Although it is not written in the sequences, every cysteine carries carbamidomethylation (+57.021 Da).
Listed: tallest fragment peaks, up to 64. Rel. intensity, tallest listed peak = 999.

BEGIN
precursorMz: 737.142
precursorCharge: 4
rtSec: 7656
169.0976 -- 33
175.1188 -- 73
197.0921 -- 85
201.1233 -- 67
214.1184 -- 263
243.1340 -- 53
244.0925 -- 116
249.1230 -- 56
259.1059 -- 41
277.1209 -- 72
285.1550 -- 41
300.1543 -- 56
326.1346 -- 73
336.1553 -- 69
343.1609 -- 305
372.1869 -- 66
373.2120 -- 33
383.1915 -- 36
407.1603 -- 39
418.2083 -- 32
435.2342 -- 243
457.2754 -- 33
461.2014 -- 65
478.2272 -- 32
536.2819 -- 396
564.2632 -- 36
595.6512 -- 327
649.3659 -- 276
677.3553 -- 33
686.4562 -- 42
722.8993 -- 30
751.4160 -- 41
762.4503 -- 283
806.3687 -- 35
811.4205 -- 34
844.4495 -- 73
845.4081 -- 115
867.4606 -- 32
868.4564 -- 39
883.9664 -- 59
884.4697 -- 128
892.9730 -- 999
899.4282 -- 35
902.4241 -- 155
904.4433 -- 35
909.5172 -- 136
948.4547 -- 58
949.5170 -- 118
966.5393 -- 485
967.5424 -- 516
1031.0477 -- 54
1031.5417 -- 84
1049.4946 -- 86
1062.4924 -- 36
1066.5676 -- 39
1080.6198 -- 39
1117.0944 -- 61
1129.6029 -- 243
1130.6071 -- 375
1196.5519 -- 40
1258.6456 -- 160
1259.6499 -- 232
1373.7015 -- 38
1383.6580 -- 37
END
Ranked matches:
  LSNGIEVTAYIPGEGHNLQEHSIVLVR [99%]
PTMs: none; Bonds covered: 13 of 26; Protein match: Small ribosomal subunit protein uS12 (rpsL1, O70089); Measured neutral mass: 2944.539 Da
Peak labels:
y1	175.1188
b2	201.1233
int(GEG)	244.0925
int(SNG)	259.1059
int(NGI)	285.1550
int(GIE)	300.1543
int(TAY)	336.1553
b4	372.1869
y16+++	595.6512
y6	686.4562
y12++	722.8993
y13++	751.4160
y15++	844.4495
b9-H2O	867.4606
y16-H2O++	883.9664
y16++	892.9730
y17++	949.5170
y18++	1031.0477
y18++ iso1	1031.5417
y19++	1066.5676
y9	1080.6198
y20++	1117.0944
Probably co-isolated: VNEYGFLITPYR [z=2] - b2 214.1184, b3 343.1609, y3 435.2342, y4 536.2819, y5 649.3659, y6 762.4503, y7 909.5172, y8 966.5393, y9 1129.6029, y10 1258.6456

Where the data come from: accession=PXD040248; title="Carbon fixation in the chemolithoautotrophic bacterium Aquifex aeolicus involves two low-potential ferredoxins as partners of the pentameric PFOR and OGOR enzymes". The specimen is from Aquifex aeolicus. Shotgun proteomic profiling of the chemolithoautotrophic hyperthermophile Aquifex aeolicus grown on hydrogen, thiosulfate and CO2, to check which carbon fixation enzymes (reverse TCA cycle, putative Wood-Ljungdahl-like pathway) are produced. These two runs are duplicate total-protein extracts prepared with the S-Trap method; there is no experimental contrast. Sample details: strain: VF5; material: cells; medium: SME mineral medium with thiosulfate under H2/CO2; time: late exponential phase; extract: total protein extract (5% SDS), S-Trap digestion. Peptides were produced with trypsin as the protease. Setup: Q Exactive, HCD.